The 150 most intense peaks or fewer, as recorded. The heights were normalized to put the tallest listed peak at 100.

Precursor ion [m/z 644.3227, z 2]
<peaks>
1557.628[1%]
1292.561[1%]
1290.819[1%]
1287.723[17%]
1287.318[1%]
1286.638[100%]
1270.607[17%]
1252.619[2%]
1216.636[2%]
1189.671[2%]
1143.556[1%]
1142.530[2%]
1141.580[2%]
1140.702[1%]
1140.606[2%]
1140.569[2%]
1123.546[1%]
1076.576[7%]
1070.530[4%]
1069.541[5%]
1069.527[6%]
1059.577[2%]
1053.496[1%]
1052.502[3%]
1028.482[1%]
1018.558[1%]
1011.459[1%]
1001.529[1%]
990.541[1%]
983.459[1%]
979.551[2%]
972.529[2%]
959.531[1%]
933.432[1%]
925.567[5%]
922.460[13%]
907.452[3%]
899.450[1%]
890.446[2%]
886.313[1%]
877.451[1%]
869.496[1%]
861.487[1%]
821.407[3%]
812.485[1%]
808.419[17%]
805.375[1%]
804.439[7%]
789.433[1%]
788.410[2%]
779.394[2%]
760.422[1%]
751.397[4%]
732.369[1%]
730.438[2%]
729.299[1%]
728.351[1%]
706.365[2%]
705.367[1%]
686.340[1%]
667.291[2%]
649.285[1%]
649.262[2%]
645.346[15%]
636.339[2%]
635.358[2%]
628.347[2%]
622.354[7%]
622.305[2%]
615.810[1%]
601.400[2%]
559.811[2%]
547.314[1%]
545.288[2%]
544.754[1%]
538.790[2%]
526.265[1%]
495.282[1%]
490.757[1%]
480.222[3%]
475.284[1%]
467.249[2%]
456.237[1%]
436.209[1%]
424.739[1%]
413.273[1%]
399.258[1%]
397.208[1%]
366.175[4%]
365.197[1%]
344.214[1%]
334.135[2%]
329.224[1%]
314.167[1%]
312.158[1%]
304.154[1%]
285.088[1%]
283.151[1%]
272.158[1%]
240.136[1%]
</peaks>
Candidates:
- FAFNGEFK[hydroxyisobutyryl]NK - 80%
- FAFNGEFKNK[hydroxyisobutyryl] - 5%
The fragments leave the site open.
From protein: Inorganic pyrophosphatase 2, mitochondrial (Ppa2, Q91VM9)
Position in protein: 247-256
Peak annotations (top candidate):
475.284  y3+
622.354  y4+
751.397  y5+
808.419  y6+
922.460  y7+
1069.527  y8+
1140.569  y9+
480.222  b4+
1052.502  y8-NH3+
526.265  y8-H2O++
1123.546  y9-NH3+
649.262  b6-NH3+
1070.530  y8+ 13C
1141.580  y9+ 13C

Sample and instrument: Species: Mus musculus. Conditions of this sample: material: kidney. Proteins were subjected to digestion with trypsin. Data acquired on timsTOF Pro. Fragments with a clear isotope pattern were recalculated as singly charged ions.